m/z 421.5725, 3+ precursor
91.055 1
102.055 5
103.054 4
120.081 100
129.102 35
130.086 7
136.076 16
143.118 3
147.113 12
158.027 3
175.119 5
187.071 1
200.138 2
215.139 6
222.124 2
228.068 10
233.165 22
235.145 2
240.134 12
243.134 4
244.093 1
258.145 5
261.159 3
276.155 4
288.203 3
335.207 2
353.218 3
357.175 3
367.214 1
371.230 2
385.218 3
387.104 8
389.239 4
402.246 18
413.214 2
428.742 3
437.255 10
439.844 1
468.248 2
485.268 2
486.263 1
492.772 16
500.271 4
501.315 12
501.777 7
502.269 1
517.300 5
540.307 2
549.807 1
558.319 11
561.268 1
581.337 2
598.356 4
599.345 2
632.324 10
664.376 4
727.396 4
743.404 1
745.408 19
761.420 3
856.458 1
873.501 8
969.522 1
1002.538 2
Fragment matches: 120.081 immonium F | 129.102 y1-H2O+ | 233.165 a2+ | 745.408 y6+ | 492.772 y8-H2O++ | 147.113 y1+ | 558.319 y9++ | 437.255 y7++ | 632.324 y5+ | 873.501 y7+ | 130.086 y1-NH3+ | 501.777 y8++ | 215.139 internal LE-CO | 258.145 y2-H2O+ | 102.055 immonium E | 517.300 y4+ | 276.155 y2+ | 243.134 internal LE | 727.396 y6-H2O+ | 389.239 y3+ | 500.271 y4-NH3+ | 357.175 internal LDQ | 261.159 b2+ | 428.742 y7-NH3++ | 485.268 b8-H2O++ | 371.230 y3-H2O+ | 1002.538 y8+ | 244.093 internal DQ | 549.807 y9-NH3++ | 856.458 b7-H2O+
Best candidate: FLEKLDQLEK
Probability correct: 99%
Competing matches: nothing close
Mods: none; Calculated mass: 1261.6918 Da; Share of listed intensity explained: 69%; Backbone bonds with an ion: 9 of 9; Protein: Transcription initiation factor TFIID subunit 4B (TAF4B, Q92750); Species: Homo sapiens; Measured neutral mass: 1261.696 Da; Order taken from the database: none

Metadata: The sample analysed here came from Homo sapiens. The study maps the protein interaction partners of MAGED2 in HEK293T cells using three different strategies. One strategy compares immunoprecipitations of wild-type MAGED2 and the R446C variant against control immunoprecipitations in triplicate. Recorded for this sample: strain: HEK293T; material: cells. The digestion used trypsin. Precursors were fragmented using HCD.